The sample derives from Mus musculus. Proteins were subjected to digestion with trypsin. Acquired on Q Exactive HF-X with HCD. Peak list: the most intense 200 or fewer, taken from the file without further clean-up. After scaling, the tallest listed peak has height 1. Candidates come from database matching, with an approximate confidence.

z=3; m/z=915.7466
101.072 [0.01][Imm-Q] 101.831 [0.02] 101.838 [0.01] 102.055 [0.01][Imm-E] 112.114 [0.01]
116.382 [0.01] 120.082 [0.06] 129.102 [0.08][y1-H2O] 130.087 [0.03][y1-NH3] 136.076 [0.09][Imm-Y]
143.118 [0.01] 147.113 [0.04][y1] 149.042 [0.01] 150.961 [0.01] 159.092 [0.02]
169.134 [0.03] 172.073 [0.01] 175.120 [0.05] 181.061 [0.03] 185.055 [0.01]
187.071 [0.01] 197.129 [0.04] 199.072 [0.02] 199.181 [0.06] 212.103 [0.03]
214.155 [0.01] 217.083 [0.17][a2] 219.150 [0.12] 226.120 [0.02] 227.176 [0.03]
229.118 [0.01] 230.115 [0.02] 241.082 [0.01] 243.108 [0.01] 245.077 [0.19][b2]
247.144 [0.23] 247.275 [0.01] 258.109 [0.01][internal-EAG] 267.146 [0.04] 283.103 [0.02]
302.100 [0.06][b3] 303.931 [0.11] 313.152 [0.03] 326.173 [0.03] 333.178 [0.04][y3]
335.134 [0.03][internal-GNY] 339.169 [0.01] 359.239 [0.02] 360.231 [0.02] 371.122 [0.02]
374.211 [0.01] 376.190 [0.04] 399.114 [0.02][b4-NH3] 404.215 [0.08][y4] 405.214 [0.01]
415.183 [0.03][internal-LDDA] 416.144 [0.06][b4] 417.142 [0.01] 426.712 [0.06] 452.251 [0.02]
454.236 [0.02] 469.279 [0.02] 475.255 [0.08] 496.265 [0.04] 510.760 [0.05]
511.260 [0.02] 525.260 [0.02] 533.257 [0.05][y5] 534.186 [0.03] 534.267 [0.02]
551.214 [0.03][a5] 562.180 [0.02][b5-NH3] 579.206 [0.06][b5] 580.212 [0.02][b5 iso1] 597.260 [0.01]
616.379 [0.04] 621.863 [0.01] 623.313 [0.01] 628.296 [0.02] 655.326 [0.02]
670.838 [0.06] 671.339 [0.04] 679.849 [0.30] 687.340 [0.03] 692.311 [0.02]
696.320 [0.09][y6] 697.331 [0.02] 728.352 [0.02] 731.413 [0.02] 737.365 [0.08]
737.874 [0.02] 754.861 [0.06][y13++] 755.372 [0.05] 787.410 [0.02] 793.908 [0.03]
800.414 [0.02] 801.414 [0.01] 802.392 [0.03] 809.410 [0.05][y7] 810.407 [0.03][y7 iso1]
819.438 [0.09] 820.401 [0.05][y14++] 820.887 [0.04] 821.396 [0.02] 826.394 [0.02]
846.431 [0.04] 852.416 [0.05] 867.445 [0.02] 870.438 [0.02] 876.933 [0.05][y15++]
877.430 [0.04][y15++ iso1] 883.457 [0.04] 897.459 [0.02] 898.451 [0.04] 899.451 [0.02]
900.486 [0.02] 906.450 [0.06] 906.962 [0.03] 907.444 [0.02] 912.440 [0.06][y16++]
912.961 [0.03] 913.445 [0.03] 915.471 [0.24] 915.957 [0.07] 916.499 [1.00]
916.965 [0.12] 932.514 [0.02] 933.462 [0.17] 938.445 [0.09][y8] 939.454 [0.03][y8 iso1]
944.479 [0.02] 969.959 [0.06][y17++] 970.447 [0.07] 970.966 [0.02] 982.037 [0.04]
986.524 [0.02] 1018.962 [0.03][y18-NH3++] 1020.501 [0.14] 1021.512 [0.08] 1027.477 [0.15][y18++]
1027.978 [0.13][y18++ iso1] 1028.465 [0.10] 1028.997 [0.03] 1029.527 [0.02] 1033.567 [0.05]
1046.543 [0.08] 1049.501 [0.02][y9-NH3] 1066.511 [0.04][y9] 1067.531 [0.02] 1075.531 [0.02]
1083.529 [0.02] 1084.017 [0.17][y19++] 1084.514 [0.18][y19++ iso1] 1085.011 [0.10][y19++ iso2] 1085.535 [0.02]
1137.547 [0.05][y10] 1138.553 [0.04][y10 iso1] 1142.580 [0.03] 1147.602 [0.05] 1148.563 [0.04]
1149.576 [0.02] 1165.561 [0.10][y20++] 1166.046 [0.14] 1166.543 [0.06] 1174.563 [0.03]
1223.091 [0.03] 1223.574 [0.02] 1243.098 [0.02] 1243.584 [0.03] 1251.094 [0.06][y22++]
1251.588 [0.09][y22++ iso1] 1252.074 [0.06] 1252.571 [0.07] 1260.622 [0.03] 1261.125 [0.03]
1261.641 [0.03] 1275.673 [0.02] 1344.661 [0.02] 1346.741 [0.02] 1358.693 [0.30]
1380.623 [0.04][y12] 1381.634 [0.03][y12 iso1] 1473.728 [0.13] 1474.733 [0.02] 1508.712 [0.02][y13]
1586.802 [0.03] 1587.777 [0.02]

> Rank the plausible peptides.
DEGNYLDDALMKQDAQELYEAGEK
How sure: 99%
Alternatives: none close

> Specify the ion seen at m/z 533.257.
The signal at m/z 533.257 corresponds to y5, namely the last 5 residues (EAGEK), charge 1+.